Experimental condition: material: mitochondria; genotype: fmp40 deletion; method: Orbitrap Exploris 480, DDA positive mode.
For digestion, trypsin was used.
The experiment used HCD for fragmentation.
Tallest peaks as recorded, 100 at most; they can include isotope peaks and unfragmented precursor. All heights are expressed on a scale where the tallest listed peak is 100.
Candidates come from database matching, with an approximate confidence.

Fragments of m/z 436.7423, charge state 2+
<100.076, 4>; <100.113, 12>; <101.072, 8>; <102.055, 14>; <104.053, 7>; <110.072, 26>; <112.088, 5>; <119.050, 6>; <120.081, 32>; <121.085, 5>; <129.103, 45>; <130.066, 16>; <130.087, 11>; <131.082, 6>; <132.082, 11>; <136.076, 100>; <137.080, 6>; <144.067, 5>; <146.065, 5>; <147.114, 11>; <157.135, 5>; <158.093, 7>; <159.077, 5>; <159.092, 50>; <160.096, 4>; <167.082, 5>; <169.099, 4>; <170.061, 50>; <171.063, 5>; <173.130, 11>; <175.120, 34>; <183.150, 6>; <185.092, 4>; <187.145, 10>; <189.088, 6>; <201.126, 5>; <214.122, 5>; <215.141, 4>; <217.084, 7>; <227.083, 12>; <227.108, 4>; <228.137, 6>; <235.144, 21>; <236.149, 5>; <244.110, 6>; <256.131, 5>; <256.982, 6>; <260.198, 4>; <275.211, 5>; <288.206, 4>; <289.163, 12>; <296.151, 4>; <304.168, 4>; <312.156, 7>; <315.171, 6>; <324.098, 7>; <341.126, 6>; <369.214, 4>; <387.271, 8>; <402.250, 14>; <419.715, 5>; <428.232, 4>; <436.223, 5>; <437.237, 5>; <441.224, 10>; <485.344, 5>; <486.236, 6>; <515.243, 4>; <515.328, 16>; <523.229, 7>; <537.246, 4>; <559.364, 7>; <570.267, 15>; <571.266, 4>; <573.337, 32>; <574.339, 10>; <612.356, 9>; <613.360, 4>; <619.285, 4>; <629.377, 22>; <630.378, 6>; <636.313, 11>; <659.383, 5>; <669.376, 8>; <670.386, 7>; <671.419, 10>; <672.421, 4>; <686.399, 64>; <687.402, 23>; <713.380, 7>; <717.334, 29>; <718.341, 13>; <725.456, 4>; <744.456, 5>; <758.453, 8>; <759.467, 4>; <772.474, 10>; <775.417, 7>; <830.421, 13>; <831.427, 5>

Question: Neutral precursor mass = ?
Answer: A neutral mass of 871.470 Da follows from (m/z − 1.00728) × 2.

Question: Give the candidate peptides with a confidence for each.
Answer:
1. WGNLINR, probability 99%

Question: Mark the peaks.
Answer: 175.120 (y1), 289.163 (y2), 402.250 (y3), 515.328 (y4), 629.377 (y5), 686.399 (y6), 244.110 (b2), 158.093 (y1-NH3), 612.356 (y5-NH3), 669.376 (y6-NH3), 341.126 (b3-NH3), 428.232 (prec-NH3++), 112.088 (imm. R-NH3), 159.092 (imm. W), 160.096 (imm. W 13C), 613.360 (y5-NH3 13C), 630.378 (y5 13C), 670.386 (y6-NH3 13C), 687.402 (y6 13C)
Another precursor seems to contribute: YVDTLFEHER, 3+, precursor 436.88. Ions: 441.224 (y3), 570.267 (y4), 717.334 (y5), 830.421 (y6)